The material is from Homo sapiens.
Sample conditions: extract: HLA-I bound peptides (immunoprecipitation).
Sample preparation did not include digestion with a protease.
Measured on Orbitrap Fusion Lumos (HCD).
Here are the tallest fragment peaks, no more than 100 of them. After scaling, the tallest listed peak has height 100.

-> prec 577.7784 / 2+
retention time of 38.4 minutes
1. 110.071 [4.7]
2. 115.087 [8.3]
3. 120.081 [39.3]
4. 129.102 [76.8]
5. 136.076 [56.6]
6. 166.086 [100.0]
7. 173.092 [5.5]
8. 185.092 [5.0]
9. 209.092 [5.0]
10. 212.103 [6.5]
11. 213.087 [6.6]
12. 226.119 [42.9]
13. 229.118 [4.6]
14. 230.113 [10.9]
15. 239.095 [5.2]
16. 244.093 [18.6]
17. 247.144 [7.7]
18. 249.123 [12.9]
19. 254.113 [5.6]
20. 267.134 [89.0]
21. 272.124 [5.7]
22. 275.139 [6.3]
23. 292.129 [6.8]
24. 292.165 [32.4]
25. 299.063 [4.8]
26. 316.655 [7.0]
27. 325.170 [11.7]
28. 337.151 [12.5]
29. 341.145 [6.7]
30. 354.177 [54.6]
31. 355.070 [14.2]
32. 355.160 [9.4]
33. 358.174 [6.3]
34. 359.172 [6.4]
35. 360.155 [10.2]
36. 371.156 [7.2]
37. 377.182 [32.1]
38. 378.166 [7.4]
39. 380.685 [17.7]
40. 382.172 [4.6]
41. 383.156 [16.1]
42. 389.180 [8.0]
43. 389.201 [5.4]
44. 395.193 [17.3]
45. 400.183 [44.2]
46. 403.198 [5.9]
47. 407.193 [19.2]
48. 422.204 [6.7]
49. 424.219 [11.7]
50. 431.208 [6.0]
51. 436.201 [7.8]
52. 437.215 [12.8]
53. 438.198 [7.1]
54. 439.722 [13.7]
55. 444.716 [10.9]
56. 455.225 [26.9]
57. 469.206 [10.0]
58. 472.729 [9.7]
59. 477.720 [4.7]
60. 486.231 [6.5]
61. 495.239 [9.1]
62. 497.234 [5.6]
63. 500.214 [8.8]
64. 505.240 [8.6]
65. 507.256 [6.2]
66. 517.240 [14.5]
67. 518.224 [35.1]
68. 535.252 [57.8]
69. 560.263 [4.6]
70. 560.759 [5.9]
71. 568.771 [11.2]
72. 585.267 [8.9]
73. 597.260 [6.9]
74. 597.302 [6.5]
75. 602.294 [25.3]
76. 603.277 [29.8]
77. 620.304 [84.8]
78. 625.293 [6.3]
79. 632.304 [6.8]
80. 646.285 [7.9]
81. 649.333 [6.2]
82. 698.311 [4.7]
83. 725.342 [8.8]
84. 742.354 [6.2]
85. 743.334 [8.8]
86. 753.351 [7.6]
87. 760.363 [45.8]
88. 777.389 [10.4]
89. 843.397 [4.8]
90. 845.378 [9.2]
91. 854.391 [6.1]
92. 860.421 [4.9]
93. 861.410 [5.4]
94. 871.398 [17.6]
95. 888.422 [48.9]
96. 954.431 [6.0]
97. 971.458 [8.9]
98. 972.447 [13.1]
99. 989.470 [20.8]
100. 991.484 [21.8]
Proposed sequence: YKDQPQQTF
Conf.: high, 99%
Other possibilities: none
Modifications: none
Calculated monoisotopic mass: 1153.5404 Da
Bond coverage: 8 of 8
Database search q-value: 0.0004
Protein: Stabilin-1 (STAB1, Q9NY15)
Position in protein: 465-473
Organism: Homo sapiens
Measured neutral mass: 1153.542 Da
Order not fixed by the main ion series: none
Peak labels: 166.086: y1 +F, 267.134: y2 +T, 395.193: y3 +Q, 620.304: y5 +PQ, 991.484: y8 +KDQ, 292.165: b2 +YK, 407.193: b3 +D, 535.252: b4 +Q, 632.304: b5 +P, 316.655: b5²⁺, 760.363: b6 +Q, 380.685: b6²⁺, 888.422: b7 +Q, 444.716: b7²⁺, 989.470: b8 +T, 495.239: b8²⁺, 249.123: y2-H2O, 377.182: y3-H2O, 378.166: y3-NH3, 505.240: y4-H2O, 602.294: y5-H2O, 603.277: y5-NH3, 845.378: y7-H2O, 275.139: b2-NH3, 389.180: b3-H2O, 517.240: b4-H2O, 518.224: b4-NH3, 742.354: b6-H2O, 743.334: b6-NH3, 871.398: b7-NH3, 436.201: b7-NH3²⁺, 971.458: b8-H2O, 972.447: b8-NH3, 486.231: b8-H2O²⁺, 507.256: a4, 860.421: a7, 568.771: p-H2O²⁺, 212.103: int(QT-H2O), 226.119: int(QP), 230.113: int(QT), 244.093: int(DQ), 341.145: int(DQP), 354.177: int(QPQ), 358.174: int(QQT), 455.225: int(PQQT), 469.206: int(DQPQ), 120.081: Imm-F, 136.076: Imm-Y